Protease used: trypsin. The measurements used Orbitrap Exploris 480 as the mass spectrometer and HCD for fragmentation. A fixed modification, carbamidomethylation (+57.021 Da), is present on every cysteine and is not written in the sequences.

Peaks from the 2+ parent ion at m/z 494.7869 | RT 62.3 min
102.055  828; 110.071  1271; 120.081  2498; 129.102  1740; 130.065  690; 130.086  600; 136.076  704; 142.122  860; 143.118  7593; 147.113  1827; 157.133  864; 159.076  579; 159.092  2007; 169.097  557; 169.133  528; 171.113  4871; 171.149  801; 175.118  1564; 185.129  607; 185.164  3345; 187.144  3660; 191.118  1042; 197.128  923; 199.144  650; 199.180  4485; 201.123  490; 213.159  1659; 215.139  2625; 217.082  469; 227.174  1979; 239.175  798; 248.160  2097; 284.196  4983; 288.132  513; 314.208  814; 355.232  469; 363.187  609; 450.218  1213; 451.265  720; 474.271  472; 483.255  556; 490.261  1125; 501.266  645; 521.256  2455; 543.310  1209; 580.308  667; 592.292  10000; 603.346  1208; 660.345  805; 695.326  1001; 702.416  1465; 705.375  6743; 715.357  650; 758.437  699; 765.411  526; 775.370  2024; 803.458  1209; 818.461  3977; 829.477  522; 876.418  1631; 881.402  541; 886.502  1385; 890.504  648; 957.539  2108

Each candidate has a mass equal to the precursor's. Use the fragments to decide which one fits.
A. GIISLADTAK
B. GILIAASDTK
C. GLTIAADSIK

Answer: B

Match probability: 99%
Ions assigned: 129.102 is y1-H2O | 130.086 is y1-NH3 | 143.118 is a2 | 147.113 is y1 | 157.133 is internal IA-CO | 159.076 is internal AS | 171.113 is b2 | 185.129 is internal IA | 199.180 is internal IL-CO | 217.082 is internal DT | 227.174 is internal IL | 248.160 is y2 | 284.196 is b3 | 363.187 is y3 | 450.218 is y4 | 521.256 is y5 | 592.292 is y6 | 705.375 is y7 | 818.461 is y8
Looks chimeric with: KGDVTVDADEYIR (3+, m/z 494.25): 175.118 is y1 | 451.265 is y3 | 501.266 is b5 | 580.308 is y4 | 715.357 is b7 | 881.402 is y7